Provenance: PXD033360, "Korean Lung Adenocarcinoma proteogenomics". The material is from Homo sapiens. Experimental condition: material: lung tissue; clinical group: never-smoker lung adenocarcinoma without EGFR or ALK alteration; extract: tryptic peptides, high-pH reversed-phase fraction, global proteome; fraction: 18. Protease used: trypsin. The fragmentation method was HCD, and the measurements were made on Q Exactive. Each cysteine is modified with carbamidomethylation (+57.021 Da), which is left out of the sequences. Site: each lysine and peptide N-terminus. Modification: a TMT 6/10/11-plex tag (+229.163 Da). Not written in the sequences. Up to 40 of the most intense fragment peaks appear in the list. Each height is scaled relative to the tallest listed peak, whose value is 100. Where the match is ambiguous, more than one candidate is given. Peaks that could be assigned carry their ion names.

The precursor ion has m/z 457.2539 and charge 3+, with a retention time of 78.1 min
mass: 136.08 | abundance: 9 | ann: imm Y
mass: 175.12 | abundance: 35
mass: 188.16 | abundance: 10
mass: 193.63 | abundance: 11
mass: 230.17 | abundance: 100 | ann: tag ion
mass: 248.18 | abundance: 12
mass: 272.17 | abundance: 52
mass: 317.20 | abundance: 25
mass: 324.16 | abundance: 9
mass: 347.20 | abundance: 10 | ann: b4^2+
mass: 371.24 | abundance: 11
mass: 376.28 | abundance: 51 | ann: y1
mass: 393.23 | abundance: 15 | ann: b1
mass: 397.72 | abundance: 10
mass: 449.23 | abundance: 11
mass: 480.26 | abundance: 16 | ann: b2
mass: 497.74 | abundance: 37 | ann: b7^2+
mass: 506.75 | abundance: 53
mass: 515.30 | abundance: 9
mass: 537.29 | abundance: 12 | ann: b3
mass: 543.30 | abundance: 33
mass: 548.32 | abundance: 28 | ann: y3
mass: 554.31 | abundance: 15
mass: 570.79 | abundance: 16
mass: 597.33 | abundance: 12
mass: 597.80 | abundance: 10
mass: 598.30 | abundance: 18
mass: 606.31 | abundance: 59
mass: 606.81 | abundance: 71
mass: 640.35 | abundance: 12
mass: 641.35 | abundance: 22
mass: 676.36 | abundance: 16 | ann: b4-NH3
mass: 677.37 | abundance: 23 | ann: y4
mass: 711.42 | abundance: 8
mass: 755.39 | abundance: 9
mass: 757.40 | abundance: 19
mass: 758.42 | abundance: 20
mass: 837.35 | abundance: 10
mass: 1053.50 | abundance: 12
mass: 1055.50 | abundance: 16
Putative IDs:
1. YSGREGDK, probability 0.99
Modifications: only the fixed ones | Theoretical neutral mass: 1368.7403 Da | Precursor mass error: -0.3 ppm | Intensity explained: 34% | Bond coverage: 6 of 7 | Precursor neutral mass: 1368.740 Da